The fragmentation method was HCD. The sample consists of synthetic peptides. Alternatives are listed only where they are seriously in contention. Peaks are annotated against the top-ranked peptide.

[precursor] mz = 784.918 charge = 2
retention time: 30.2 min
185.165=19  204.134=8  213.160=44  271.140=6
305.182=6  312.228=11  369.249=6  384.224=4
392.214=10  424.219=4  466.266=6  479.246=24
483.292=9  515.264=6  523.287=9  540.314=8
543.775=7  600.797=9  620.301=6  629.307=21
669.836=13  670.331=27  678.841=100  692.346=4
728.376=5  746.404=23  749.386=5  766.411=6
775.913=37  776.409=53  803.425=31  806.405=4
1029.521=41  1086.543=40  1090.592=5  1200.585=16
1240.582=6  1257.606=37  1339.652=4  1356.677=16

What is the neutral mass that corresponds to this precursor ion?
In daltons, 1567.821, from (m/z − 1.00728) × 2.

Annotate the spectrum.
a2 (185.165); y2 (204.134); b2 (213.160); VGN internal (271.140); y3 (305.182); b3 (312.228); b4 (369.249); y4 (392.214); b5-NH3 (466.266); y5 (479.246); b5 (483.292); y11^2 (515.264); b6-NH3 (523.287); b6 (540.314); y12^2 (543.775); y13^2 (600.797); y14-H2O^2 (620.301); y14^2 (629.307); y15-H2O^2 (669.836); y15-NH3^2 (670.331); y15^2 (678.841); y16^2 (728.376); y8 (746.404); b8-NH3 (749.386); b8 (766.411); precursor-H2O^2 (775.913); precursor-NH3^2 (776.409); y9 (803.425); b9-NH3 (806.405); y11 (1029.521); y12 (1086.543); b12 (1090.592); y13 (1200.585); y14-NH3 (1240.582); y14 (1257.606); y15-NH3 (1339.652); y15 (1356.677)

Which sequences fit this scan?
1) LVVGNGPEGPGLSSTGK 0.99

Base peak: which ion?
Peak m/z 678.841 -> y15^2: the last 15 residues (VGNGPEGPGLSSTGK), charge 2+.

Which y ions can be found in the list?
y2, y3, y4, y5, y8, y9, y11, y12, y13, y14, y15 and y16.